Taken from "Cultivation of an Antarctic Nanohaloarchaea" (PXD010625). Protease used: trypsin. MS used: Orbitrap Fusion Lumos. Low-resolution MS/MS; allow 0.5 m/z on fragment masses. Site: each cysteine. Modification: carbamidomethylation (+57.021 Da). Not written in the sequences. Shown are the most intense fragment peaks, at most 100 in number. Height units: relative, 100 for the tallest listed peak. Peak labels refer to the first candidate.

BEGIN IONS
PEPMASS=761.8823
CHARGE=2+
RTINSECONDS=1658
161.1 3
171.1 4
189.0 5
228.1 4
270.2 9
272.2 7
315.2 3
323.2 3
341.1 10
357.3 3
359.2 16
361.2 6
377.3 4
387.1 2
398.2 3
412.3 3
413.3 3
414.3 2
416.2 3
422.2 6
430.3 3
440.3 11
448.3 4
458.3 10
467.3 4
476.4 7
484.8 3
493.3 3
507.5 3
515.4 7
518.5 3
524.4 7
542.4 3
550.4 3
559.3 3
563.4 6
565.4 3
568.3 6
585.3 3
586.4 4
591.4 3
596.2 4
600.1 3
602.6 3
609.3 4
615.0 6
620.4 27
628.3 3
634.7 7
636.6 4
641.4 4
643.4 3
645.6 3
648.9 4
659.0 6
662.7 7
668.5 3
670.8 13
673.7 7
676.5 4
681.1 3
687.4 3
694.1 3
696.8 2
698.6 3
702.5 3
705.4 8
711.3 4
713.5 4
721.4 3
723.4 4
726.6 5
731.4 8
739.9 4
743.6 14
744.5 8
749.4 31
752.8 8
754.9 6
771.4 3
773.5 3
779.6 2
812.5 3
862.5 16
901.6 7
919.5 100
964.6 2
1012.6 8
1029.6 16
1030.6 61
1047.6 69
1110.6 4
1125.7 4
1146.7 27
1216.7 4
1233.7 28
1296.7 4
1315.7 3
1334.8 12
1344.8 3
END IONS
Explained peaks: y_3 (361.2); y_5 (563.4); y_6 (620.4); y_7 (749.4); y_8 (862.5); y_9 (919.5); y_10 (1047.6); y_11 (1146.7); y_12 (1233.7); y_13 (1334.8); b_4 (377.3); y_7-H2O (731.4); y_9-H2O (901.6); y_12-NH3 (1216.7); b_2-H2O (171.1); b_3-H2O (272.2); b_4-H2O (359.2); b_5-H2O (458.3); b_6-H2O (586.4); b_7-H2O (643.4); a_2 (161.1); a_5 (448.3); y_10-H2O or b_11-H2O (1029.6); b_11-NH3 or y_10-NH3 (1030.6); parent-H2O++ (752.8)
Sequence: TSTSVQGLEGSDTLK 99%
Modified residues: none
Calculated mass: 1521.7522 Da
Explained intensity: 59%
Cleavages seen: 10 of 14
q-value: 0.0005
Precursor neutral mass: 1521.750 Da
Order not shown by the fragments: T1-S2, S11-D12, T13-K15